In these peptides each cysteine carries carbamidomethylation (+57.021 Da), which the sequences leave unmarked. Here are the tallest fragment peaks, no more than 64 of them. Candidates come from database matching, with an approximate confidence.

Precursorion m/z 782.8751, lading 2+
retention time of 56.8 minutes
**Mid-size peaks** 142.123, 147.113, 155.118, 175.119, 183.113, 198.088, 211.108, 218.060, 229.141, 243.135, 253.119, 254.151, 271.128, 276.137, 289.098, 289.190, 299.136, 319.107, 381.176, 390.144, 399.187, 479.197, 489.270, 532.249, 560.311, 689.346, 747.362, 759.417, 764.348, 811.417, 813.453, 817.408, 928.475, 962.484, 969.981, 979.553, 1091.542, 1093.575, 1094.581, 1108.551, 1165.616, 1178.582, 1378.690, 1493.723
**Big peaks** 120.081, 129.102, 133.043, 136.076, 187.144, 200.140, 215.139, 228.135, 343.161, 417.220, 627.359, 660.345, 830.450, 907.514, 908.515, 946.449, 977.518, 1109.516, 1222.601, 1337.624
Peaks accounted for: 147.113 = y1 +K, 289.190 = y3 +AA, 489.270 = y5 +AE, 560.311 = y6 +A, 689.346 = y7 +Q[Deamidated], 817.408 = y8 +Q, 946.449 = y9 +E, 1109.516 = y10 +Y, 1222.601 = y11 +I, 1337.624 = y12 +D, 228.135 = b2 +NL, 343.161 = b3 +D, 129.102 = y1-H2O, 211.108 = b2-NH3, 200.140 = a2, 136.076 = Imm-Y
Hits:
1) NLDIYEQQ[Deamidated]AAEAAK (0.95)
2) NLDIYEQ[Deamidated]QAAEAAK (0.05)
Modified residues: deamidation on Q8
Elemental formula: C67H105N17O26
Precursor mass error: -3.8 ppm
Share of listed intensity explained: 39%
Backbone bonds with an ion: 10 of 13
Protein's organism: Dicentrarchus labrax
Precursor neutral mass: 1563.736 Da
Order taken from the database: N1-L2, A10-E11

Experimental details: In terms of species, the sample is from Dicentrarchus labrax. Sample conditions: material: blood serum. The protease used was trypsin. Which instrument? Orbitrap Exploris 480.